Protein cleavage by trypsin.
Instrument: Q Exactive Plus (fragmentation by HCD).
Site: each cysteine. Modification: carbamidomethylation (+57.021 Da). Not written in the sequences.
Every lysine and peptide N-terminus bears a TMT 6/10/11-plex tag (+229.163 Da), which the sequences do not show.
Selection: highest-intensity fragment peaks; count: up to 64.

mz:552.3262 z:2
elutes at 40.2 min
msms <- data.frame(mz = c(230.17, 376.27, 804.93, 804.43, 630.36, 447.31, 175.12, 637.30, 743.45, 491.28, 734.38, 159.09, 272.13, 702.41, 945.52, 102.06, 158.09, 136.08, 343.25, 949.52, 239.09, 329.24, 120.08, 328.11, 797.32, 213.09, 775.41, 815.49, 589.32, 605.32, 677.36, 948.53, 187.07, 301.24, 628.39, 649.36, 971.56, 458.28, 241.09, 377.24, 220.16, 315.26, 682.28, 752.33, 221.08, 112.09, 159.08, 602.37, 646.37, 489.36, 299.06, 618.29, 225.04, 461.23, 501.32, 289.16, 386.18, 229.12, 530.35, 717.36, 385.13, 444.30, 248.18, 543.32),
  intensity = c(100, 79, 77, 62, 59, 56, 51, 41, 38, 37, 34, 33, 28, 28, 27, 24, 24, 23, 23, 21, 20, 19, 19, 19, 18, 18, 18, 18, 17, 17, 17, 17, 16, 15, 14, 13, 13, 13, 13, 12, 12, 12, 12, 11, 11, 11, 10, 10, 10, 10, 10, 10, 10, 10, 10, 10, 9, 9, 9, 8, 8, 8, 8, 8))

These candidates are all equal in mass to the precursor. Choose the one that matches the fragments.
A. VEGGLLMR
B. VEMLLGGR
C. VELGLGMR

Option B. Match counts for b and y ions: 5 for A, 9 for B and 6 for C.

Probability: 0.99
What each peak is: {"imm. E": 102.06, "imm. R-NH3": 112.09, "y1-NH3": 158.09, "y1": 175.12, "cleaved tag": 230.17, "y3-NH3": 272.13, "y3": 289.16, "a1": 301.24, "b1": 329.24, "b2": 458.28, "p-H2O²⁺": 543.32, "b3": 589.32, "y6": 646.37, "b4": 702.41, "y7": 775.41, "b5": 815.49}